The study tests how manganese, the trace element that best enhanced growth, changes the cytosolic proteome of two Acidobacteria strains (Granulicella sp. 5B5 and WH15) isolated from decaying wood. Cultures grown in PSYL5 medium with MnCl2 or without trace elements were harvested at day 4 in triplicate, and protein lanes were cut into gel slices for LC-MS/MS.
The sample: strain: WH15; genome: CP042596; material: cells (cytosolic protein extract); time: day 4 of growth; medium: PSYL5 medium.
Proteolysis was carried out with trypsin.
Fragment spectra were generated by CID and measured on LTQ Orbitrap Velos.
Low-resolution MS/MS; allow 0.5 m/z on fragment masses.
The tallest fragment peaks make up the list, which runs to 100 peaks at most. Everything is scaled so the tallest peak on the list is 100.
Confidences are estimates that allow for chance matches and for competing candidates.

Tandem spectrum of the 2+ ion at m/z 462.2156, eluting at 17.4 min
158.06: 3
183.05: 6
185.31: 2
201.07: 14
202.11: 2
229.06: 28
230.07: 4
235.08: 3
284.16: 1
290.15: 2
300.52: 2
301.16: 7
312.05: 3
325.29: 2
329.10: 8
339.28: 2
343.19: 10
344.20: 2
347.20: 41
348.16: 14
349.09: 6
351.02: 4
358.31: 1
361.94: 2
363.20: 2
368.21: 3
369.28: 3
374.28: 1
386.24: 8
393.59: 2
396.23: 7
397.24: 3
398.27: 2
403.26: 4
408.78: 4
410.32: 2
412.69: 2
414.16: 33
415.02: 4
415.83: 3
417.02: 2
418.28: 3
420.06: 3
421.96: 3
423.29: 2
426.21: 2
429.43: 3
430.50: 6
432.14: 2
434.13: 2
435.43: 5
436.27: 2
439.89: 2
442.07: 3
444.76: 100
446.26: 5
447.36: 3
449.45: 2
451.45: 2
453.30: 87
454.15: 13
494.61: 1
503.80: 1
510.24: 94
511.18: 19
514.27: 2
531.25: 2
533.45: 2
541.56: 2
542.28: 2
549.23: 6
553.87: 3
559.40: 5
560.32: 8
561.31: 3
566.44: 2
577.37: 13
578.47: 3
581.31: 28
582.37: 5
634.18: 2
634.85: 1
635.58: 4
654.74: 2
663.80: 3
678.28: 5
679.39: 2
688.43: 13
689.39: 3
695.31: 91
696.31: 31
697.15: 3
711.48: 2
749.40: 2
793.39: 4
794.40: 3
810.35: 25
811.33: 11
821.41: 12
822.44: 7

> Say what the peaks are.
  158.06 y1-NH3
  201.07 a2
  229.06 b2
  290.15 y2
  343.19 b3
  347.20 y3
  396.23 b4-H2O
  414.16 b4
  415.02 b4 iso1
  453.30 parent-H2O²⁺
  510.24 y4
  511.18 y4 iso1
  560.32 b5-NH3
  561.31 b5-NH3 iso1
  577.37 b5
  578.47 b5 iso1
  581.31 y5
  582.37 y5 iso1
  678.28 y6-NH3
  679.39 y6-NH3 iso1
  695.31 y6
  696.31 y6 iso1
  810.35 y7
  811.33 y7 iso1

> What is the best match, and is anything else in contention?
IDNAYGDR, high

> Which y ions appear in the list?
y2, y3, y4, y5, y6 and y7.

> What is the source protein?
Glycine dehydrogenase (decarboxylating) (gcvP, A0A7W7Z9L6, Granulicella aggregans), residues 974 to 981.

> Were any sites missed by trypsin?
Zero missed sites.

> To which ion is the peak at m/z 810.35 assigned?
For m/z 810.35, the assignment is y7: the last 7 residues (DNAYGDR), charge 1+.